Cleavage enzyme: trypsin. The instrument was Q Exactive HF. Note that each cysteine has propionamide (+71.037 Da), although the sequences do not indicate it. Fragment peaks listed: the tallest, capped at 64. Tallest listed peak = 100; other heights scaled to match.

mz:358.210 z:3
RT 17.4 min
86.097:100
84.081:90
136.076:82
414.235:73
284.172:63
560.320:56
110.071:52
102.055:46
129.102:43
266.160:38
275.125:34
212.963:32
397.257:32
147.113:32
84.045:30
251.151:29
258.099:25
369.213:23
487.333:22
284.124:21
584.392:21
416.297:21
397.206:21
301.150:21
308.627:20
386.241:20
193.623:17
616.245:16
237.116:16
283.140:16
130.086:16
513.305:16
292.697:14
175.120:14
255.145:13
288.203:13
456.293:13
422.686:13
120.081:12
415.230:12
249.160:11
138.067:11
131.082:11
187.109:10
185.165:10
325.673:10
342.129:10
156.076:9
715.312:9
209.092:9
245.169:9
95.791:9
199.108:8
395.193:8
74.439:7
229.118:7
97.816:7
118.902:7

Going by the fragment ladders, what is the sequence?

The precursor's neutral mass is 1071.608 Da, given m/z 358.210 and charge 3+.

y series, read from the C-terminus, starting from water plus a proton (19.018):
y1 147.113: +128.095 = K
y2 284.172: +137.059 = H
y3 397.257: +113.085 = L/I
y4 560.320: +163.063 = Y
The gap from the last y ion to the whole peptide (MH+) is 512.30, which corresponds to a gap (residues unknown)

Stepping through the b ions from the N-terminus, beginning from a proton (1.007):
b(n) 301.150: +300.143 = a gap (residues unknown)
b(n) 414.235: +113.085 = L/I
b(n) 513.305: +99.070 = V

Combined: <300.143>LVYLHK. These steps give only the mass of each gap. L is written for L/I.

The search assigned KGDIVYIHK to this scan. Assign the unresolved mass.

300.143: KGD, 300.143 by calculation
Calculated mass 1071.608 Da; observed 1071.608 Da.

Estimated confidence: confident
Assignments: imm(L/I) at 86.10; imm(K-17) at 84.08; imm(Y) at 136.08; b4 at 414.24; y2 at 284.17; y4 at 560.32; imm(H) at 110.07; y1-18 at 129.10; y2-18 at 266.16; y3 at 397.26; y1 at 147.11; internal IH at 251.15; b3-17 at 284.12; b4-17 at 397.21; b3 at 301.15; a4 at 386.24; b3-18 at 283.14; y1-17 at 130.09; b5 at 513.31; b4-17(2+) at 199.11; internal DI at 229.12